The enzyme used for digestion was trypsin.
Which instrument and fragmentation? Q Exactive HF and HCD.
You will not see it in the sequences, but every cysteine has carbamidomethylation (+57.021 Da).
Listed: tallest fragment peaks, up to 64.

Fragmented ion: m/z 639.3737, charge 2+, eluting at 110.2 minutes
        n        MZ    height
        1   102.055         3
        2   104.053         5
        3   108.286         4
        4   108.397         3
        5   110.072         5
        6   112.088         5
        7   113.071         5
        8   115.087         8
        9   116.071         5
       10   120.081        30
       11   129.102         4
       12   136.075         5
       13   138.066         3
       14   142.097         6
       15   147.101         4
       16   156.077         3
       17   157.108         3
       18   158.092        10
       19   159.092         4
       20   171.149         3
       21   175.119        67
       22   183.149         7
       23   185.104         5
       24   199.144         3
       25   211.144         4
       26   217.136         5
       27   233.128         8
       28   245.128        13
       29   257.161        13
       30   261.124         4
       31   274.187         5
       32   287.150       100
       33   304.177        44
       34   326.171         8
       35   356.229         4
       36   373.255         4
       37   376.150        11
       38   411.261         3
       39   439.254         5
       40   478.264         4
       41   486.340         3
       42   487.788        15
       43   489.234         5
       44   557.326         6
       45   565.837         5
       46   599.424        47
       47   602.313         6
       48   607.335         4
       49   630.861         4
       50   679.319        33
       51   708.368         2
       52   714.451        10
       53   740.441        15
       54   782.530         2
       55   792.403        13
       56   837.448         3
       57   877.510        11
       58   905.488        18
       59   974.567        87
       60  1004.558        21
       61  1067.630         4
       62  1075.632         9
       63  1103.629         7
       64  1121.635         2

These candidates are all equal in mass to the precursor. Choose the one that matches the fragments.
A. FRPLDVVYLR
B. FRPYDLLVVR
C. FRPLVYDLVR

The peptide is FRPYDLLVVR (B).

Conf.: 0.99
Identified fragments:
mz,ion
287.15,b2-NH3
974.57,y8
175.12,y1
599.42,y5
304.18,b2
679.32,b5
120.08,imm. F
1004.56,b8
905.49,b7
487.79,y8++
257.16,y2-NH3
792.40,b6
877.51,y7
376.15,int PYD
714.45,y6
158.09,y1-NH3
1075.63,a9
233.13,int PY-CO
1103.63,b9
557.33,y9-NH3++
136.08,imm. Y
565.84,y9++
274.19,y2
489.23,int PYDL
112.09,imm. R-NH3
373.26,y3
261.12,int PY
356.23,y3-NH3
630.86,p-NH3++
171.15,int VV-CO
199.14,int VV
157.11,y1-H2O
486.34,y4